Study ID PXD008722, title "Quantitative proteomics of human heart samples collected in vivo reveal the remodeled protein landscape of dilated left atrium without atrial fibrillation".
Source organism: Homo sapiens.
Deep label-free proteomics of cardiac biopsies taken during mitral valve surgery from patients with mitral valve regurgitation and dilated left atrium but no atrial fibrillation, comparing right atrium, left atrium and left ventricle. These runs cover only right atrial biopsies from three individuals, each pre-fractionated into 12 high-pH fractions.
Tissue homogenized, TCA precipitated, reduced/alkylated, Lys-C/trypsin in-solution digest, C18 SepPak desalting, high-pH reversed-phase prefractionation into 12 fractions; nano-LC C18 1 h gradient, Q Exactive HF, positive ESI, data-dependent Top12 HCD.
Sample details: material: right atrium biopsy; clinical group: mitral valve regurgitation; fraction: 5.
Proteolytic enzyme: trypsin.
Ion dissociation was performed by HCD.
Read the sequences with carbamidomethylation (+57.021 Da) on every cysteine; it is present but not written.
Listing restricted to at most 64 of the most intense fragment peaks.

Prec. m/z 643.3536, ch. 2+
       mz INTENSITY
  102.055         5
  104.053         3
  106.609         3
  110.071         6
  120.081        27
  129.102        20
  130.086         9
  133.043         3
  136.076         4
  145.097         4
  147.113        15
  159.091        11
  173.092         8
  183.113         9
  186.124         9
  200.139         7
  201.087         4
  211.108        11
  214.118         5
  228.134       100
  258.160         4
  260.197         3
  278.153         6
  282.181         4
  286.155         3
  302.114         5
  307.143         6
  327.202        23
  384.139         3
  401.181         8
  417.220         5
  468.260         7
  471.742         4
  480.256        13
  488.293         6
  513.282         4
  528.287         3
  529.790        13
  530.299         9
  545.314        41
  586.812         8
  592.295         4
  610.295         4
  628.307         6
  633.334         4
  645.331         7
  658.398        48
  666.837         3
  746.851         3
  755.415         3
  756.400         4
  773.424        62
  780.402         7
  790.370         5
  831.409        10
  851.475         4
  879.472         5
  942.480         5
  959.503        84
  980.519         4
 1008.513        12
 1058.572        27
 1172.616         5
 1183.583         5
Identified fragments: 147.113 is y1, 488.293 is y4, 545.314 is y5, 658.398 is y6, 773.424 is y7, 959.503 is y8, 480.256 is y8 2+, 1058.572 is y9, 529.790 is y9 2+, 1172.616 is y10, 586.812 is y10 2+, 228.134 is b2, 327.202 is b3, 513.282 is b4, 628.307 is b5, 129.102 is y1-H2O, 130.086 is y1-NH3, 528.287 is y5-NH3, 755.415 is y7-H2O, 756.400 is y7-NH3, 942.480 is y8-NH3, 471.742 is y8-NH3 2+, 211.108 is b2-NH3, 610.295 is b5-H2O, 780.402 is b7-H2O, 200.139 is a2, 186.124 is internal NV-CO, 214.118 is internal NV, 258.160 is internal VW-CO, 286.155 is internal VW, 302.114 is internal WD, 401.181 is internal VWD, 159.091 is Imm-W
Interpretation: LNVWDIGGQRK 99%
Modified residues: none; Mass error: -0.9 ppm; Backbone bonds with an ion: 8 of 10; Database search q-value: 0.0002; Protein's organism: Homo sapiens; Precursor neutral mass: 1284.693 Da; Order not fixed by the main ion series: G8-R10